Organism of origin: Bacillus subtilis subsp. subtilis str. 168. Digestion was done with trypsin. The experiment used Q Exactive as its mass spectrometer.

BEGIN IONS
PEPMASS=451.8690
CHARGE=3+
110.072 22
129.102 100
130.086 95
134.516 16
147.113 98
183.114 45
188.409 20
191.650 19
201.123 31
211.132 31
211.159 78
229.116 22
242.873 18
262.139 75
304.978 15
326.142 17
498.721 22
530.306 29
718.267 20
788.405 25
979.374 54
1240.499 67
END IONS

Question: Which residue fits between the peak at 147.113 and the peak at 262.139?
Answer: The observed gap, 115.026, agrees with the residue mass of aspartate (D), 115.027.

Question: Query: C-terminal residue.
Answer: K, lysine.

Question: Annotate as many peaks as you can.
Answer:
147.113: y1
262.139: y2
498.721: y8++
1240.499: y10
229.116: b2
129.102: y1-H2O
130.086: y1-NH3
201.123: a2

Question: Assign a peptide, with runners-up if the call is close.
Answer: LDEYRDGNEDK (99%)

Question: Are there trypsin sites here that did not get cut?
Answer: Cleavage was missed after R5, for a total of 1.